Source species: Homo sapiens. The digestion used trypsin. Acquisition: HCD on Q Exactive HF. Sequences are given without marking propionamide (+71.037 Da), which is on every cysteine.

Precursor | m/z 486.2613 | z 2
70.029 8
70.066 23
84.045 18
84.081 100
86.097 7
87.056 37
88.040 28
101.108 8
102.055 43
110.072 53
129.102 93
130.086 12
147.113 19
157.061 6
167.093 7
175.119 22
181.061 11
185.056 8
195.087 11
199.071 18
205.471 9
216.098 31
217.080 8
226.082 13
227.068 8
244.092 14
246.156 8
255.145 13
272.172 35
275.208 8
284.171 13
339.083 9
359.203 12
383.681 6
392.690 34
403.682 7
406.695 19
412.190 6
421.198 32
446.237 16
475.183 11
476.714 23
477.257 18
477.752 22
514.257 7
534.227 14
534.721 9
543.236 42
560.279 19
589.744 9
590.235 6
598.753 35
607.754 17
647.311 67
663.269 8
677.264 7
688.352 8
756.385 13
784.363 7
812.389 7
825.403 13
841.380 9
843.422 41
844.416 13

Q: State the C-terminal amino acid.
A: Lysine [K].

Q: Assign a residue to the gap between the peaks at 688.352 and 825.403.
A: The residue matching the gap of 137.051 is histidine (H), residue mass 137.059.

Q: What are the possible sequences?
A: KSLETEHK
Probability correct: 99%
Close rivals: none

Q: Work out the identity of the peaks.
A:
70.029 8 unknown
70.066 23 unknown
84.045 18 immonium E-H2O
84.081 100 immonium K-NH3
86.097 7 immonium L/I
87.056 37 unknown
88.040 28 unknown
101.108 8 a1
102.055 43 immonium E
110.072 53 immonium H
129.102 93 y1-H2O
130.086 12 y1-NH3
147.113 19 y1
157.061 6 unknown
167.093 7 unknown
175.119 22 unknown
181.061 11 unknown
185.056 8 unknown
195.087 11 unknown
199.071 18 unknown
205.471 9 unknown
216.098 31 unknown
217.080 8 unknown
226.082 13 unknown
227.068 8 unknown
244.092 14 unknown
246.156 8 unknown
255.145 13 unknown
272.172 35 unknown
275.208 8 unknown
284.171 13 y2
339.083 9 unknown
359.203 12 unknown
383.681 6 unknown
392.690 34 unknown
403.682 7 unknown
406.695 19 unknown
412.190 6 unknown
421.198 32 unknown
446.237 16 unknown
475.183 11 unknown
476.714 23 unknown
477.257 18 p-H2O++
477.752 22 p-NH3++
514.257 7 y4
534.227 14 unknown
534.721 9 unknown
543.236 42 unknown
560.279 19 unknown
589.744 9 unknown
590.235 6 unknown
598.753 35 unknown
607.754 17 unknown
647.311 67 unknown
663.269 8 unknown
677.264 7 unknown
688.352 8 b6
756.385 13 y6
784.363 7 unknown
812.389 7 unknown
825.403 13 b7
841.380 9 unknown
843.422 41 y7
844.416 13 unknown

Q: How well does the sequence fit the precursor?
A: m/z (calc) = 486.2615; error = -0.3 ppm.

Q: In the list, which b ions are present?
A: b6 and b7.

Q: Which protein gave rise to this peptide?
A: Dolichyl-diphosphooligosaccharide--protein glycosyltransferase subunit 1 (RPN1, P04843), residues 517 to 524.

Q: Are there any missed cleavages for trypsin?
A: 1, after K1.